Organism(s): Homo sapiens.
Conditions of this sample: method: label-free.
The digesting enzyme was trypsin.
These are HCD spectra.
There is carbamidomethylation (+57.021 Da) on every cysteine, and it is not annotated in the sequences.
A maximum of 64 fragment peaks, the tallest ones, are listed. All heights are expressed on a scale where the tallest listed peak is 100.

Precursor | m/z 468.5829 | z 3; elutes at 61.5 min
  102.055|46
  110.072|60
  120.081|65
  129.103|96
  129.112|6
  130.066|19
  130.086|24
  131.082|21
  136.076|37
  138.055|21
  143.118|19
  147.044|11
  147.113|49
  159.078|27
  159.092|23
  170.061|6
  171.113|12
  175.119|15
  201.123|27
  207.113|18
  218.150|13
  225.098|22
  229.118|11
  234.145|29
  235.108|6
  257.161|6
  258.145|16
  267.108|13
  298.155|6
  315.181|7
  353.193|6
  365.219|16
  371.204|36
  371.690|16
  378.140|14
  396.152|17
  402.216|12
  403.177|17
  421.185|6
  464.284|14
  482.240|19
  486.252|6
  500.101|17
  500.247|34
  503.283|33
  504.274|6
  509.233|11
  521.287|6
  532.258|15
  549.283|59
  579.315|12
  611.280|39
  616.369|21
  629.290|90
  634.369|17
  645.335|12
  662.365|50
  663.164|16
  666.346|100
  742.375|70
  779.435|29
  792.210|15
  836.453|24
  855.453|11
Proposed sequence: KWSFLLEEHSK [very high, 99%]
Molecular formula: C66H98N16O18; Calculated mass: 1402.7245 Da; Error: +1.7 ppm; Explained intensity: 66%; Bond coverage: 9 of 10; Organism: Homo sapiens
Fragment assignments:
* 102.055 = imm(E)
* 110.072 = imm(H)
* 120.081 = imm(F)
* 129.103 = y1-H2O
* 130.086 = y1-NH3
* 147.113 = y1
* 159.092 = imm(W)
* 207.113 = int. SF-CO
* 225.098 = int. HS
* 234.145 = y2
* 235.108 = int. SF
* 267.108 = int. EH
* 298.155 = b2-NH3
* 315.181 = b2
* 353.193 = y3-H2O
* 371.204 = y3
* 371.690 = y6^2
* 378.140 = int. EEH-H2O
* 396.152 = int. EEH
* 402.216 = b3
* 403.177 = int. WSF-H2O
* 421.185 = int. WSF
* 482.240 = y4-H2O
* 500.247 = y4
* 503.283 = int. FLLE
* 509.233 = int. LEEH
* 521.287 = a4
* 532.258 = b4-NH3
* 549.283 = b4
* 611.280 = y5-H2O
* 629.290 = y5
* 634.369 = a5
* 645.335 = b5-NH3
* 662.365 = b5
* 742.375 = y6
* 855.453 = y7